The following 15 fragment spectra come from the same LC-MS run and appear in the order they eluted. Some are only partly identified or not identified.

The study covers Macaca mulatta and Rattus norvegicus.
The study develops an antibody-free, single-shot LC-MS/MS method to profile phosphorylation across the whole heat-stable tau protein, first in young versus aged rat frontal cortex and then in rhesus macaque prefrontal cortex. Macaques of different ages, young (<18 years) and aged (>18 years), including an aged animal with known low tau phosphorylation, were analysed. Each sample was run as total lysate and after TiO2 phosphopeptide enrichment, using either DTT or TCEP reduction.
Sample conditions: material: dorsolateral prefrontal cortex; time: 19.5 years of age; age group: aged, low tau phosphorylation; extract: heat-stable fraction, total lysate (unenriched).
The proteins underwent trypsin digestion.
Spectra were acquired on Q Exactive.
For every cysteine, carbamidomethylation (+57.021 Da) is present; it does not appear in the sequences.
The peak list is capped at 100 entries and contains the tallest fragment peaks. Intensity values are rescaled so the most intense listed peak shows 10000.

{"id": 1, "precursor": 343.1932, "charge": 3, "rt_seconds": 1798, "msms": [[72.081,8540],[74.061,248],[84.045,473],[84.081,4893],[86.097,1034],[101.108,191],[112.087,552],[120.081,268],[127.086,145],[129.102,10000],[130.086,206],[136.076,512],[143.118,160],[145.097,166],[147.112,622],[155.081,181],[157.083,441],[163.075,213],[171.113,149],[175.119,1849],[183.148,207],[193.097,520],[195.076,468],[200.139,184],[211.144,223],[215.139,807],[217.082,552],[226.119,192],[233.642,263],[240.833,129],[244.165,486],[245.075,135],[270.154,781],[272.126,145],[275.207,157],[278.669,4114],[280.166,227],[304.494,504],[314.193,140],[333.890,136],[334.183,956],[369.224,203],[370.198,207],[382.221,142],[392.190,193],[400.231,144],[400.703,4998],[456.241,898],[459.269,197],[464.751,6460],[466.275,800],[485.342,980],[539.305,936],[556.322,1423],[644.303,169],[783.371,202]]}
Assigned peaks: none made
Sequence: no peptide assigned

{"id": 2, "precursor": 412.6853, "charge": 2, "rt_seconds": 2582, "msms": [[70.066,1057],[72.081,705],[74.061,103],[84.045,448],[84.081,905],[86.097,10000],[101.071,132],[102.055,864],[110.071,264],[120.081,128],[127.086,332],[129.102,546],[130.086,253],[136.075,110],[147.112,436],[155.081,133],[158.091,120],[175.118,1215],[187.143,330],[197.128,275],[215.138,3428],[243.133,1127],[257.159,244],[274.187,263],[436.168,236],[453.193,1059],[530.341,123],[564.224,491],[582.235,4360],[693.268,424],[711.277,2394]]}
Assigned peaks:
ion	m/z
imm. E-H2O	84.045
imm. K-NH3	84.081
imm. L/I	86.097
imm. E	102.055
y_1-H2O	129.102
y_1-NH3	130.086
y_1	147.112
a_2	215.138
b_2	243.133
y_5-H2O	564.224
y_5	582.235
y_6-H2O	693.268
y_6	711.277
Sequence: LECSGMK, low, 60%

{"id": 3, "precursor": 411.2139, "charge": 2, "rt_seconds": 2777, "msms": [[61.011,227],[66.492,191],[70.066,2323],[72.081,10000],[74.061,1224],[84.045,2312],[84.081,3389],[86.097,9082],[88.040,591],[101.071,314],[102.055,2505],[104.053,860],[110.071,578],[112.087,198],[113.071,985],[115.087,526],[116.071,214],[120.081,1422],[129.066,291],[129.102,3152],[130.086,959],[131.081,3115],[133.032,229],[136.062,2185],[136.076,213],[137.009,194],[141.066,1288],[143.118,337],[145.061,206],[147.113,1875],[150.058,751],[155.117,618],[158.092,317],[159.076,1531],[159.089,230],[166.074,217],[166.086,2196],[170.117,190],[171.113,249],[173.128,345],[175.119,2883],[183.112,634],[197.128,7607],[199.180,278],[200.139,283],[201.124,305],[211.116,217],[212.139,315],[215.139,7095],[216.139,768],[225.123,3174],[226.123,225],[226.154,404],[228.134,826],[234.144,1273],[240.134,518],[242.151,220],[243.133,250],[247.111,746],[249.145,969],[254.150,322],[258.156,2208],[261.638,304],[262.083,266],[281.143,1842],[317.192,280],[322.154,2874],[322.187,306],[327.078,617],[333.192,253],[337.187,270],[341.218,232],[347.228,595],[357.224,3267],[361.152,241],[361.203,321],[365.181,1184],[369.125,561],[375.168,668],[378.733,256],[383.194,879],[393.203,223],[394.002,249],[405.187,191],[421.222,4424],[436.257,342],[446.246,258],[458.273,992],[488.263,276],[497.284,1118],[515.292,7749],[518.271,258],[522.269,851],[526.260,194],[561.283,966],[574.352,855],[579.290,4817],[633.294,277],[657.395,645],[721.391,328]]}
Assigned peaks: none made
Sequence: no confident match

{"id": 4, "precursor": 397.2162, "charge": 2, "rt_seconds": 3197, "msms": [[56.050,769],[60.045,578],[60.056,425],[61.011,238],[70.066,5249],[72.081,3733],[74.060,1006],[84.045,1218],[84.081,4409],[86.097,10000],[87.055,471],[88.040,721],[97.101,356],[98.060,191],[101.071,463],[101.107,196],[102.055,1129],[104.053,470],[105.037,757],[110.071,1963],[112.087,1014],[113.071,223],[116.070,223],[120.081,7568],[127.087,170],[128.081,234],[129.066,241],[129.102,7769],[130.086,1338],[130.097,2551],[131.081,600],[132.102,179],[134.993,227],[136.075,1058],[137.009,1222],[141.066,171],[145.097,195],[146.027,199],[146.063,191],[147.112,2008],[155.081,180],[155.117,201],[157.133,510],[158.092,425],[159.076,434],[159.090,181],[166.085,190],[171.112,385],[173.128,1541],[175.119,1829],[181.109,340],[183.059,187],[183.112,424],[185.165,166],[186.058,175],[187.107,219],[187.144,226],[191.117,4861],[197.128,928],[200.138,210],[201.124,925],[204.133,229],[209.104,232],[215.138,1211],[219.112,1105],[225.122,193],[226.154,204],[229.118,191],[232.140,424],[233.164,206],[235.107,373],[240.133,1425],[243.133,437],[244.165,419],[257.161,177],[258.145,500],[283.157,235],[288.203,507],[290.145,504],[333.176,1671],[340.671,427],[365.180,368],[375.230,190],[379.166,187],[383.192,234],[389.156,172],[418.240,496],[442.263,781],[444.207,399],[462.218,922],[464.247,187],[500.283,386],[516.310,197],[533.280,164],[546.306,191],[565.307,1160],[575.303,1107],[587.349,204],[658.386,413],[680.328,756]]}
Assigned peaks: none made
Sequence: no confident match

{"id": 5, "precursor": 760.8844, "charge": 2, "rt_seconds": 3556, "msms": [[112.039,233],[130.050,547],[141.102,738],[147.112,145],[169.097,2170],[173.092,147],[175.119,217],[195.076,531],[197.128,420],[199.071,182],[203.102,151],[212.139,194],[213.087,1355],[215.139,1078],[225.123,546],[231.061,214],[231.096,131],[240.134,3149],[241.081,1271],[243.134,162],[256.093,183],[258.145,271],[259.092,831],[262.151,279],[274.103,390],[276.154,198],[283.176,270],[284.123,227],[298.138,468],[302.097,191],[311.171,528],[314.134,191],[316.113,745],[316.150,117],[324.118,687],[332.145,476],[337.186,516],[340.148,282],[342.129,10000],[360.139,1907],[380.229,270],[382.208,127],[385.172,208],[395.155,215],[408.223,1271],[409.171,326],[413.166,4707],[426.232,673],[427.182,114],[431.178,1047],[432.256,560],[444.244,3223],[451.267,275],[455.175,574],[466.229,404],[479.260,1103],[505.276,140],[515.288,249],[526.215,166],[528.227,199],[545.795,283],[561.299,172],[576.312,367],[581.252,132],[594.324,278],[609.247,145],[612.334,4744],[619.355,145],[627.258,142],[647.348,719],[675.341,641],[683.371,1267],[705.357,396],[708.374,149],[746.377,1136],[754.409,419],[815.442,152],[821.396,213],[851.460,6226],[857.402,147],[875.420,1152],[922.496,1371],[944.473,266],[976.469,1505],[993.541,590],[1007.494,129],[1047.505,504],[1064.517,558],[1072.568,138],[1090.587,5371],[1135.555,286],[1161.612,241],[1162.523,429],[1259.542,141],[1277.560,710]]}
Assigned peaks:
ion	m/z
b_1	130.050
internal-AP-CO	141.102
y_1	147.112
internal-AP	169.097
internal-TA	173.092
a_2	231.096
internal-APA	240.134
b_2-H2O	241.081
y_2-H2O	258.145
b_2	259.092
y_2	276.154
internal-PAE	298.138
internal-APAA	311.171
a_3	332.145
internal-PAAP	337.186
b_3-H2O	342.129
b_3	360.139
internal-PAAPA	408.223
b_4-H2O	413.166
y_9^2	426.232
b_4	431.178
y_4	444.244
internal-PAPAE	466.229
internal-PAAPAA	479.260
internal-PAAPAP	505.276
b_5	528.227
y_12^2	545.795
b_6-H2O	581.252
y_6-H2O	594.324
y_6	612.334
y_7	683.371
y_8	754.409
y_9	851.460
y_10	922.496
y_11	993.541
y_12-H2O	1072.568
y_12	1090.587
y_13	1161.612
Sequence: [Acetyl]-SETAPAAPAAPAPAEK, very high, 99%
Modified residues: acetylation on the N-terminus
Formula: C66H105N17O24
Cleavages seen: 13 of 15

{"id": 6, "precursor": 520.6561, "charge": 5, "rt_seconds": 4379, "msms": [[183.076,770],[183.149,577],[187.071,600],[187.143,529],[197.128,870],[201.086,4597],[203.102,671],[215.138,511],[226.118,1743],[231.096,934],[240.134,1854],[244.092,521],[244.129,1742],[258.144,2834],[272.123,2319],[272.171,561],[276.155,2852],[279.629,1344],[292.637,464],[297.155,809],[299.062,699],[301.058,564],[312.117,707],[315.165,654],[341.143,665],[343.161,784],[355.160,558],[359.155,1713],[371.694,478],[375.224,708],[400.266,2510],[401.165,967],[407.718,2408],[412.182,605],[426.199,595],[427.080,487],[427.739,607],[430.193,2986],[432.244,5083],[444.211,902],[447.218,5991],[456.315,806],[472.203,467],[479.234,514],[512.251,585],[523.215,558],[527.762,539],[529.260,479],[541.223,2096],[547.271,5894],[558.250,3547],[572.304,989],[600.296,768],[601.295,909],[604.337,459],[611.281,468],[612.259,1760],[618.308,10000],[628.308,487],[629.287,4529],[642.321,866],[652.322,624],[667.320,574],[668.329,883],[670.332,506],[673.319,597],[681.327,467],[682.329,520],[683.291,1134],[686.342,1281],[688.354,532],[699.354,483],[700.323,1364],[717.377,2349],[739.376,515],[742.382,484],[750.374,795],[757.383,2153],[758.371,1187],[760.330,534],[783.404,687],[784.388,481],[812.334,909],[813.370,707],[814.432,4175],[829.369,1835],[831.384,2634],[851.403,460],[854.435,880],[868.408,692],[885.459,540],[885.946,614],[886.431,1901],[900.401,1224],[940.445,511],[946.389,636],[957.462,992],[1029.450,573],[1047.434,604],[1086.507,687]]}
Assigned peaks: none made
Sequence: no confident match

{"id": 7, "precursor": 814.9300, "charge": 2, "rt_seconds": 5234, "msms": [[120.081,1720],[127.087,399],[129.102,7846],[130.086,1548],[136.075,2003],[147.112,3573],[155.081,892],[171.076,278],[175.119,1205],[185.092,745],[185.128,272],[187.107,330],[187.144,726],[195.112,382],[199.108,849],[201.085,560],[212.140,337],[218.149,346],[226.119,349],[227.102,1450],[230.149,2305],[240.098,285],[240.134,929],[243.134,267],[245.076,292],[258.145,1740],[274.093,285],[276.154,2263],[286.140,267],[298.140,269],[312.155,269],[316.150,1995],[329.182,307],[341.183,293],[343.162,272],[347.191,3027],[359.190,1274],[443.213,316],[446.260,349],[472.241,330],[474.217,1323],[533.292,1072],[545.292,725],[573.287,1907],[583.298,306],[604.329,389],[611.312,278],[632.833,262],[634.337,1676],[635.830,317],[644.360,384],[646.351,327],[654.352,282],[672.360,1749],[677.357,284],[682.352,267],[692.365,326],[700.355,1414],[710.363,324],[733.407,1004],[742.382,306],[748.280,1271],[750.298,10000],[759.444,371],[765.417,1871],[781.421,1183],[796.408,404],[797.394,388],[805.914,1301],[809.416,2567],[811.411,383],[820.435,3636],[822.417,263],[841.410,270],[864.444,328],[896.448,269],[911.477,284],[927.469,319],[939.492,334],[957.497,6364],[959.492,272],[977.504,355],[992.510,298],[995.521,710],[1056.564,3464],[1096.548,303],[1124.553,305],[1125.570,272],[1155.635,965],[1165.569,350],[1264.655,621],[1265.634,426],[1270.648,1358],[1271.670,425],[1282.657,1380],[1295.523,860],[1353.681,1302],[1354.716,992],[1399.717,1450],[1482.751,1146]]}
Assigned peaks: none made
Sequence: unknown
Some peaks fit a peptide that may have been co-isolated: TKENVVHSVTSVAEK [z=2] - y_1 147.112, b_2 230.149, y_2 276.154, y_3 347.191, b_3 359.190, y_4 446.260, y_5 533.292, y_6 634.337, y_7 733.407, y_8 820.435, y_9 957.497, y_10 1056.564, y_11 1155.635

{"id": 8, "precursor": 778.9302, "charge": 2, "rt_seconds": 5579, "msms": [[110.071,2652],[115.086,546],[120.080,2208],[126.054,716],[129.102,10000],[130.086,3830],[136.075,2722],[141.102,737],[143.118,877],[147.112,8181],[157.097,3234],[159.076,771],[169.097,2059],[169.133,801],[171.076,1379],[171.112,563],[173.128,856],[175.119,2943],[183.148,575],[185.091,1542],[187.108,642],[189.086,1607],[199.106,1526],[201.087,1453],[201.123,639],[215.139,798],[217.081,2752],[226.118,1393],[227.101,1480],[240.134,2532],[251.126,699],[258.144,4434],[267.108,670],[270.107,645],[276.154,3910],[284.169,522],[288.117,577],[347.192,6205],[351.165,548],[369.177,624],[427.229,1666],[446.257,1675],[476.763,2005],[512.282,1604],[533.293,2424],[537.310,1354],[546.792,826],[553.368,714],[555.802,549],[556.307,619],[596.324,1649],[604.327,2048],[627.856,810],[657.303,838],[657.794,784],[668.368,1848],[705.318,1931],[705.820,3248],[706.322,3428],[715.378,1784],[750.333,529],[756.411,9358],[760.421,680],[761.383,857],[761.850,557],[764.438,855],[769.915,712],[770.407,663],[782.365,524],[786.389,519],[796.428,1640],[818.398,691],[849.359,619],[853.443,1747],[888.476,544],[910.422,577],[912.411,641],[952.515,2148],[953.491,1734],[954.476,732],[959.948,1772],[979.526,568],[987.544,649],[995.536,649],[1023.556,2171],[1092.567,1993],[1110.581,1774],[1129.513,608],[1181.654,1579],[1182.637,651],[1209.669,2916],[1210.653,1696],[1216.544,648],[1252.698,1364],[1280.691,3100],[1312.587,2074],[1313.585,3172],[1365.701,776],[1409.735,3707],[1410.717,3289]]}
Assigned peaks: none made
Sequence: unidentified

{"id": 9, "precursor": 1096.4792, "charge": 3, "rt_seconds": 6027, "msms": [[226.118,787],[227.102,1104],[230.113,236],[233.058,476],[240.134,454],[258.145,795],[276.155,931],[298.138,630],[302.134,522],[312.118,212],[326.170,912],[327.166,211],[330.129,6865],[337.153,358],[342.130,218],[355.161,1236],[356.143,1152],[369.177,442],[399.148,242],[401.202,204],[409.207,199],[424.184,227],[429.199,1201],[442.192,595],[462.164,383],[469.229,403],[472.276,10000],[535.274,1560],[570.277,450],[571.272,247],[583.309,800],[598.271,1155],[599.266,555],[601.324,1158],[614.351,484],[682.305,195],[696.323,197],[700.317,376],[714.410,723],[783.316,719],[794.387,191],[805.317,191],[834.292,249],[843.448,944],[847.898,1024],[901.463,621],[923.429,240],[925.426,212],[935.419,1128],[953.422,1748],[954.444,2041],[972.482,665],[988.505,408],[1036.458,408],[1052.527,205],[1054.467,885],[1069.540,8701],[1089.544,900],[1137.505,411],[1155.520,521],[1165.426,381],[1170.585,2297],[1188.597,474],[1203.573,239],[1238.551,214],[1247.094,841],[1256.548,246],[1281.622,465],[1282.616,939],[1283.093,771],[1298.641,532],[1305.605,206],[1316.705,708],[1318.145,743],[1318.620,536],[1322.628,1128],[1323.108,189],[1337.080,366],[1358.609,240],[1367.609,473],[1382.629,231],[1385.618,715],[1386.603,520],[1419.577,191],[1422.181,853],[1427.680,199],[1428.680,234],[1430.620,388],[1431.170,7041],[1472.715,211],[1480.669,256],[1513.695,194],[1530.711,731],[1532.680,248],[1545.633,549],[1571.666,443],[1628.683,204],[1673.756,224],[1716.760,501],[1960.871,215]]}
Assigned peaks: none made
Sequence: unknown

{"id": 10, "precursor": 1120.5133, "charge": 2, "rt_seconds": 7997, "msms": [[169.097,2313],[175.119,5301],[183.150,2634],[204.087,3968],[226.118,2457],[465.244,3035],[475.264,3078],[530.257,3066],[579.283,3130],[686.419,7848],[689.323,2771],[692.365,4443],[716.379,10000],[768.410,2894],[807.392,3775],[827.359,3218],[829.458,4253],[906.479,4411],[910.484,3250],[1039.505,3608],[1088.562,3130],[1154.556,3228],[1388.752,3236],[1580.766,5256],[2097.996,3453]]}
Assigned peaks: none made
Sequence: unknown

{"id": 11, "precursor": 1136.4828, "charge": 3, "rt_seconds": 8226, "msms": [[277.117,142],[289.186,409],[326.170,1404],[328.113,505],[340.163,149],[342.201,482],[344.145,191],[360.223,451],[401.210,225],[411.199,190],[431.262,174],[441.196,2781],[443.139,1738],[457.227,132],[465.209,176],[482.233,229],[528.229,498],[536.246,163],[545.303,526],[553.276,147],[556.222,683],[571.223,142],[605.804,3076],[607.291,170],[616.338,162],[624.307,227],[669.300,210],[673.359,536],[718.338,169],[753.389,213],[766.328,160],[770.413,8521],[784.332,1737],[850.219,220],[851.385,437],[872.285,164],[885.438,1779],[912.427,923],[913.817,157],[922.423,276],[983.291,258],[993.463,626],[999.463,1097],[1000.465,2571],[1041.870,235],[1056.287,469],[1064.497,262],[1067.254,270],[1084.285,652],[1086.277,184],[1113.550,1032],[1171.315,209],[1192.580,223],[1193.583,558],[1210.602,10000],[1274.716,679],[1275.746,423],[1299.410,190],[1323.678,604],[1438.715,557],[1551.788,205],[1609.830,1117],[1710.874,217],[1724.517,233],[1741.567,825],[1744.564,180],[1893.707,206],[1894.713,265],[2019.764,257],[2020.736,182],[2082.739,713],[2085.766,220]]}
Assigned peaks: none made
Sequence: no confident match

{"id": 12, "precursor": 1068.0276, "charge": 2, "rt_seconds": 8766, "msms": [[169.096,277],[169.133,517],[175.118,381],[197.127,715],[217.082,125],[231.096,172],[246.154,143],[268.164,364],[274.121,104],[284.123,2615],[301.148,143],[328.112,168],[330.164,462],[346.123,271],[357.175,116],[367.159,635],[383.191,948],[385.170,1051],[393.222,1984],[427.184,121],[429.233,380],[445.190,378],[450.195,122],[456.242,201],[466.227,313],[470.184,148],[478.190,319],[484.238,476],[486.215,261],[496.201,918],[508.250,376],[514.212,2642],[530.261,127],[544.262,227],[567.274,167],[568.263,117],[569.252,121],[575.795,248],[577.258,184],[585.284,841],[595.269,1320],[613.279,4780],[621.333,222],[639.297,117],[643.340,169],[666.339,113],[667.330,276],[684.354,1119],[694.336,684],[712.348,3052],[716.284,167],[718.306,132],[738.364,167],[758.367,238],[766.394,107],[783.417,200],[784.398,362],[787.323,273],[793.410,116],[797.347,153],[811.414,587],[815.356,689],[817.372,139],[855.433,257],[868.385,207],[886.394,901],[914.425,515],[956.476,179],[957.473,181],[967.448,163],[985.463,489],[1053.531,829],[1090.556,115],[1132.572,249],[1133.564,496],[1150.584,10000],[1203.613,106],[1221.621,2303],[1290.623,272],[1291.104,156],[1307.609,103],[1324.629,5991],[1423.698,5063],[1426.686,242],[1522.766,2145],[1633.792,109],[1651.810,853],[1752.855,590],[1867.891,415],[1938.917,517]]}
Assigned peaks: none made
Sequence: no peptide assigned

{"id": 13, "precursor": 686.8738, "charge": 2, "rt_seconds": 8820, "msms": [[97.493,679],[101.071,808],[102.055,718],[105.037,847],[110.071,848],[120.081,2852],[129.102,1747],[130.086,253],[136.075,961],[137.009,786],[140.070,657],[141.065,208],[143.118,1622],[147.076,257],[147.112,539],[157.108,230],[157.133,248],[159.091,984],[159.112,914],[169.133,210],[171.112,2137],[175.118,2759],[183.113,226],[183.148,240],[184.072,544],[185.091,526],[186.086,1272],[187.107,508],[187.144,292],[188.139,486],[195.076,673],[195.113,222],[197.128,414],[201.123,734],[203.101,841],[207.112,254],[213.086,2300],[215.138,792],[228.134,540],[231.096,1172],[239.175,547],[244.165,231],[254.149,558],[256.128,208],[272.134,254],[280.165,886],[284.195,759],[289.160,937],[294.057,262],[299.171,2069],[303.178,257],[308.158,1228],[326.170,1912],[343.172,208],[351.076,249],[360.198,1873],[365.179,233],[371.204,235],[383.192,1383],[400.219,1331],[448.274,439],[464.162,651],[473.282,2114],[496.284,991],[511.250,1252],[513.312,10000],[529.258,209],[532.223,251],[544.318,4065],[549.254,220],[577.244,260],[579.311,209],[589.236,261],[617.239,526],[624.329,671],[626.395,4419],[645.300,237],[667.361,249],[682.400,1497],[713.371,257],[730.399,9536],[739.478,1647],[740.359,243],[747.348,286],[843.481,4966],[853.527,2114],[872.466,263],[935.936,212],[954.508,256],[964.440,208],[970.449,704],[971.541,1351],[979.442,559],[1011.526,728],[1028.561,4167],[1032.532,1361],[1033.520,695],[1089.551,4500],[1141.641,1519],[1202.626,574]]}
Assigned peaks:
ion	m/z
imm. Q	101.071
a_1	102.055
internal-LG-CO	143.118
y_1-H2O	157.108
imm. W	159.091
internal-LG	171.112
y_1	175.118
internal-GQ	186.086
internal-TL-CO	187.144
internal-TL-H2O	197.128
a_2	203.101
b_2-H2O	213.086
internal-TL	215.138
b_2	231.096
y_2-NH3	272.134
y_2	289.160
internal-LGQ	299.171
b_3-H2O	326.170
y_3-NH3	343.172
y_3	360.198
internal-IWA	371.204
b_4-H2O	383.192
internal-TLGQ	400.219
y_4	473.282
b_5-H2O	511.250
b_5	529.258
y_5	544.318
b_6-H2O	624.329
y_6-NH3	713.371
y_6	730.399
y_7	843.481
y_8-NH3	954.508
y_8	971.541
y_9-NH3	1011.526
y_9	1028.561
y_10	1141.641
Sequence: ETLGQIWALANR via the M+1 peak, high, 90%
Modified residues: none
Formula: C61H98N18O18
Cleavages seen: 10 of 11

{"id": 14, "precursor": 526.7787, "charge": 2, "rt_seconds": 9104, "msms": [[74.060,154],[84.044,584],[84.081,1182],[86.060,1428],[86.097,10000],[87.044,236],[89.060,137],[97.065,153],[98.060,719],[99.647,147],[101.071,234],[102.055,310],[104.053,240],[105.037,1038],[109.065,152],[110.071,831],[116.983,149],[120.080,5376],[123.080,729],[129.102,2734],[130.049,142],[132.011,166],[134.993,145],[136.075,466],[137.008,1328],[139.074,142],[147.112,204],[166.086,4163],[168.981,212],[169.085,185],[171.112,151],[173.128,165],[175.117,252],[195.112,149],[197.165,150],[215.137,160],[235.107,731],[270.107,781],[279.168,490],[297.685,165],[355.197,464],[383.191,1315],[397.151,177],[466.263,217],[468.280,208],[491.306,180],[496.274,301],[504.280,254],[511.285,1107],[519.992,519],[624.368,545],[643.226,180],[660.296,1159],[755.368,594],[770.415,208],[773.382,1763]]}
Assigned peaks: none made
Sequence: not identified

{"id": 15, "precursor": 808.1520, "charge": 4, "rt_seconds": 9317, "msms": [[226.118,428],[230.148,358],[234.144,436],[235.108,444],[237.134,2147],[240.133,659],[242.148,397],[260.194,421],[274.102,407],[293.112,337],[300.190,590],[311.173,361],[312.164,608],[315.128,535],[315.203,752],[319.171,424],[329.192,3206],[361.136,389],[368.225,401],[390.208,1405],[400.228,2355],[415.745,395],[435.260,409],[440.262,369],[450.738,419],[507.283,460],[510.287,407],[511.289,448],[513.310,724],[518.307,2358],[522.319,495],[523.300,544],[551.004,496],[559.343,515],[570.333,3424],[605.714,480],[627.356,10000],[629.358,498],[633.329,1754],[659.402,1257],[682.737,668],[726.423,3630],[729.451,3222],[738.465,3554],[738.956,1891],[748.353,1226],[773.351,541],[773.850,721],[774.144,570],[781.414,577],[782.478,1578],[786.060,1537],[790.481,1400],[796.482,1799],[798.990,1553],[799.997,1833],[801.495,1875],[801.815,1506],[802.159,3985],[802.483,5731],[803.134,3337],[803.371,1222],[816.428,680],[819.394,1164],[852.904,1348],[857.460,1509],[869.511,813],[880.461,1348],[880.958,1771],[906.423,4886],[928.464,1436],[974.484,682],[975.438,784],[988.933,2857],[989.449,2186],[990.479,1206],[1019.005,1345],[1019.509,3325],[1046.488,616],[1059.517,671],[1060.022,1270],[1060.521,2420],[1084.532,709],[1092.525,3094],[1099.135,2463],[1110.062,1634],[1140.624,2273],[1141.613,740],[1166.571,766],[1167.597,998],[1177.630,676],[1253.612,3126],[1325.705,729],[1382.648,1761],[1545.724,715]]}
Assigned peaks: none made
Sequence: no peptide assigned